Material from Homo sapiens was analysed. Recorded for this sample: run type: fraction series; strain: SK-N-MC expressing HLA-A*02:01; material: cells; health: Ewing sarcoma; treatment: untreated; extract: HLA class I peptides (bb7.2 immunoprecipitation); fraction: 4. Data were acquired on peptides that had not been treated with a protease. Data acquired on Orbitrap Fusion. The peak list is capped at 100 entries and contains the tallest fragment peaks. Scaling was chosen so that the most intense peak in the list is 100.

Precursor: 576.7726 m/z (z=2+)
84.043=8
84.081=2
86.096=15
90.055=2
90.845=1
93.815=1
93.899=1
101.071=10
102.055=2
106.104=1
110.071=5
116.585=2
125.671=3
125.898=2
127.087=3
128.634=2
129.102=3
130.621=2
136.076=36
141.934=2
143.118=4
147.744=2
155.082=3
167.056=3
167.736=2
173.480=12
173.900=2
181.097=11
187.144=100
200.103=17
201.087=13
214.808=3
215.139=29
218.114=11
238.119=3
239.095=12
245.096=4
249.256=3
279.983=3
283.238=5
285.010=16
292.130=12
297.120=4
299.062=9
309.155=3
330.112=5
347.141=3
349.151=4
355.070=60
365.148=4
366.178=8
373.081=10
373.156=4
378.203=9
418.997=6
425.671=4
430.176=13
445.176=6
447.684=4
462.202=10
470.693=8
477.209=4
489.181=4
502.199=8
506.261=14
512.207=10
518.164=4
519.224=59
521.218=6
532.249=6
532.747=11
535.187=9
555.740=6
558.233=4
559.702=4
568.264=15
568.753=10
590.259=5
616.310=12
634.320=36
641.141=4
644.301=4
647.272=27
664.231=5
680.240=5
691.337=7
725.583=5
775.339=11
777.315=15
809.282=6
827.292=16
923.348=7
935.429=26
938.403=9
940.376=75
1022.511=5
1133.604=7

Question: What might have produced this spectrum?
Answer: TIYQGAGPM(ox)QA - 99%

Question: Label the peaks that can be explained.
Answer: 90.055 [y1], 218.114 [y2], 365.148 [y3], 462.202 [y4], 519.224 [y5], 590.259 [y6], 775.339 [y8], 938.403 [y9], 215.139 [b2], 378.203 [b3], 506.261 [b4], 634.320 [b6], 691.337 [b7], 935.429 [b9], 200.103 [y2-H2O], 201.087 [y2-NH3], 347.141 [y3-H2O], 445.176 [y4-NH3], 502.199 [y5-NH3], 616.310 [b6-H2O], 187.144 [a2], 568.264 [precursor-NH3++], 127.087 [GP-CO internal], 155.082 [GP internal], 245.096 [PM(ox) internal], 292.130 [YQ internal], 349.151 [YQG internal], 373.156 [PM(ox)Q internal], 430.176 [GPM(ox)Q internal], 84.043 [Imm-Q-NH3], 86.096 [Imm-L/I], 101.071 [Imm-Q], 136.076 [Imm-Y]

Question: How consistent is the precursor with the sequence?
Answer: We calculate m/z 576.7713, so the error is +2.2 ppm.

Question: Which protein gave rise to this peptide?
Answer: Roquin-1 (RC3H1, Q5TC82), residues 888 to 898.

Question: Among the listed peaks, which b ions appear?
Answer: b2, b3, b4, b6, b7 and b9.